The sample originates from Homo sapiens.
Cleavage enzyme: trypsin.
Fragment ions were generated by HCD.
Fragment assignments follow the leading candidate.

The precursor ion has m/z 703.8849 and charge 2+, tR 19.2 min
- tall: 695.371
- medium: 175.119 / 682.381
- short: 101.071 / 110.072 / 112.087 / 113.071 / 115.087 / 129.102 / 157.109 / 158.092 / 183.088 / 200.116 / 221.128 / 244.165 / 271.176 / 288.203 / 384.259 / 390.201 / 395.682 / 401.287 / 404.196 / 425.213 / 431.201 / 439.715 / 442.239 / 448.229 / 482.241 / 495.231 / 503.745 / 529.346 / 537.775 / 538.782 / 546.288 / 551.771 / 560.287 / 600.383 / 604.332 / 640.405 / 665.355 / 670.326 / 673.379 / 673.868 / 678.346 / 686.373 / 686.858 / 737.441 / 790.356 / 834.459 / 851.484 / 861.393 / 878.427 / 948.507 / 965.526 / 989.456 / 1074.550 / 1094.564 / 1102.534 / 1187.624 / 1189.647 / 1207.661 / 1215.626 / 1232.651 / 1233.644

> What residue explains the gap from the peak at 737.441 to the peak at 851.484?
The gap equals 114.043 and corresponds to asparagine (N), which has a residue mass of 114.043.

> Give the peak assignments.
imm(Q) (101.071), imm(H) (110.072), imm(R-NH3) (112.087), y1-H2O (157.109), y1-NH3 (158.092), y1 (175.119), b1 (200.116), y2-NH3 (271.176), y2 (288.203), y3-NH3 (384.259), b6-NH3++ (395.682), y3 (401.287), b6++ (404.196), b3-NH3 (425.213), b7-NH3++ (431.201), b7++ (439.715), b3 (442.239), b8-NH3++ (495.231), b8++ (503.745), y4 (529.346), y9-H2O++ (538.782), b9-NH3++ (551.771), b9++ (560.287), y5 (600.383), y10++ (604.332), b5 (670.326), prec-NH3++ (695.371), y6 (737.441), b6-NH3 (790.356), y7-NH3 (834.459), y7 (851.484), b7-NH3 (861.393), b7 (878.427), y8-NH3 (948.507), y8 (965.526), b8-NH3 (989.456), y9 (1094.564), b9-NH3 (1102.534), y10-H2O (1189.647), y10 (1207.661), b10-NH3 (1215.626), b10 (1232.651), b10 isotope (1233.644)

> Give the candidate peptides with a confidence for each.
(+43.01)-RLENNHAQLLR (high, 99%)

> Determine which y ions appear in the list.
y1, y2, y3, y4, y5, y6, y7, y8, y9 and y10.